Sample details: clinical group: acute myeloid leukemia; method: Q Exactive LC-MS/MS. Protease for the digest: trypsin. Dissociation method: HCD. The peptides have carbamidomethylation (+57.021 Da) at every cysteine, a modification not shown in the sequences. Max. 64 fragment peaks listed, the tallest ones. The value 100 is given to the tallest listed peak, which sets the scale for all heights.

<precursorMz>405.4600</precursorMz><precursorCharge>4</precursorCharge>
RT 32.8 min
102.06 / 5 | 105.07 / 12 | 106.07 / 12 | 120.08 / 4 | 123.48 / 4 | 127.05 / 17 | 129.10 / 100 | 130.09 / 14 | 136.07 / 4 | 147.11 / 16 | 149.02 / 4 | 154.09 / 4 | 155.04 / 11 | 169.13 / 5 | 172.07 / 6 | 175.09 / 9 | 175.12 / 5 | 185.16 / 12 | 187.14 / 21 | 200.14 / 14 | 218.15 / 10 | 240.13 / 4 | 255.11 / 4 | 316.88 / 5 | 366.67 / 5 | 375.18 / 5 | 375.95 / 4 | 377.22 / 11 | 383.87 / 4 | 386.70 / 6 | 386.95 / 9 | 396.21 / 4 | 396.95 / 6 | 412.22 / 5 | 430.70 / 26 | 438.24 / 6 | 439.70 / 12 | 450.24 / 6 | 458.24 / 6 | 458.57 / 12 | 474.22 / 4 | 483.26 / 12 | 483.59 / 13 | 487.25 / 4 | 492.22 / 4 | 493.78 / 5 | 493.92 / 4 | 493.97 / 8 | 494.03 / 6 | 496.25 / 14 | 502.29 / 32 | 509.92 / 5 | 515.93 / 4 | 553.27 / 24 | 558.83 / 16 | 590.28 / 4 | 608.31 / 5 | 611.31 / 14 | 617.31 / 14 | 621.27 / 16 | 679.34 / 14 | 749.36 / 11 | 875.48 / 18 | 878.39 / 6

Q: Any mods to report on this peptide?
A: No, none.

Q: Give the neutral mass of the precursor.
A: 1617.811 Da, the result of (m/z minus 1.00728) times 4.

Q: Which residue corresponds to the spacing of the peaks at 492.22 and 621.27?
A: Gap 129.05: glutamate (E), residue mass 129.04.

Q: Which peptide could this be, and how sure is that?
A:
1) GNTLKNIEKECNAK - 0.99

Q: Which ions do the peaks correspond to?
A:
- 147.11: y1 +K
- 218.15: y2 +A
- 492.22: y4 +CN
- 621.27: y5 +E
- 749.36: y6 +K
- 375.18: y6(2+)
- 878.39: y7 +E
- 439.70: y7(2+)
- 496.25: y8(2+) +I
- 553.27: y9(2+) +N
- 617.31: y10(2+) +K
- 483.26: y12(3+) +TL
- 172.07: b2 +GN
- 129.10: y1-H2O
- 130.09: y1-NH3
- 200.14: y2-H2O
- 366.67: y6-NH3(2+)
- 430.70: y7-H2O(2+)
- 608.31: y10-H2O(2+)
- 155.04: b2-NH3
- 255.11: b3-H2O
- 611.31: b6-NH3
- 102.06: imm(E)
- 483.59: y12(3+) isotope

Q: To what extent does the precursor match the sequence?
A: By calculation the m/z is 405.4609, which means an error of -2.2 ppm.

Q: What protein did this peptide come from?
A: Splicing factor 1 (SF1, Q15637), residues 161 to 174.

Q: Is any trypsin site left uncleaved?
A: It contains 2, located after K5 and K9.